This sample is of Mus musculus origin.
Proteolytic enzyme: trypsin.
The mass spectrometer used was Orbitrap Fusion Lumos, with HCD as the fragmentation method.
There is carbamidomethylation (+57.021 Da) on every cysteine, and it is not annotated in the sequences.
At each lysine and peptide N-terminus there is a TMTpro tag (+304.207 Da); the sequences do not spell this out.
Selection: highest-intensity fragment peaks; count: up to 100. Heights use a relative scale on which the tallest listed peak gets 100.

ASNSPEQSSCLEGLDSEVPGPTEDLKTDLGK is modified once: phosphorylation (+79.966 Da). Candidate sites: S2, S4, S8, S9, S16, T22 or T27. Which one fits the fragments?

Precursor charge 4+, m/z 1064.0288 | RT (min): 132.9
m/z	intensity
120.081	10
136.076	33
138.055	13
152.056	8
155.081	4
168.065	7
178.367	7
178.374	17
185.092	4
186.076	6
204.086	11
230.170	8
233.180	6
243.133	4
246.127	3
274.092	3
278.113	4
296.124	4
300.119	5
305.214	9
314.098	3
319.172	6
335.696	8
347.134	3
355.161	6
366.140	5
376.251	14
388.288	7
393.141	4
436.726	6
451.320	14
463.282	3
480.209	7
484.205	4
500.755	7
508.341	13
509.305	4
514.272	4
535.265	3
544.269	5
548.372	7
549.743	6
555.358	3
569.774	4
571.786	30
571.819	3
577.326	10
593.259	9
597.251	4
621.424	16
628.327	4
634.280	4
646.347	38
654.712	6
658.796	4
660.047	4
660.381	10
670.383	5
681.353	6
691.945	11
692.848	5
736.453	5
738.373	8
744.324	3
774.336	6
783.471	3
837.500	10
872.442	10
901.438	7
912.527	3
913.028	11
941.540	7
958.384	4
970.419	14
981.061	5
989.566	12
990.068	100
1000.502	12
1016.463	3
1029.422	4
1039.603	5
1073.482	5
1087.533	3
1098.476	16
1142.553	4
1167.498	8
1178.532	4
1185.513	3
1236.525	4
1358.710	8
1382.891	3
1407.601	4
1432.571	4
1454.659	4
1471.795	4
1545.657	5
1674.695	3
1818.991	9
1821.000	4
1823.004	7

Localization to S4 is in line with b2 at 463.282 and b3 at 577.326; localization to S2 is not. When tested against b4 at 744.324, b6 at 970.419 and b7 at 1098.476, the placement at S4 holds and the placement at S8 does not. The ions b4 at 744.324, b6 at 970.419 and b7 at 1098.476 fit S4 and not S9. The peptide is ASNS[Phospho]PEQSSCLEGLDSEVPGPTEDLKTDLGK; the site is S4.

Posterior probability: 99%
Matched peaks: y13++ 990.068; b4-H3PO4 646.347; b7 1098.476; y3 621.424; b6 970.419; y1 451.320; b1 376.251; y2 508.341; b7-H3PO4 1000.502; y11++ 913.028; y7++ 691.945; y5 837.500; y13+++ 660.381; b3 577.326; b6-H3PO4 872.442; tag ion 305.214; b8-H2O 1167.498; y12++ 941.540; int. PEQ 355.161; b11 1545.657; y13-H2O++ 981.061; y4 736.453; y14++ 1039.603; int. PG 155.081; int. LE 243.133; b10 1432.571; int. PGPTED 597.251; b4 744.324; b8-H3PO4 1087.533; b12 1674.695; b2 463.282; y7 1382.891; b8 1185.513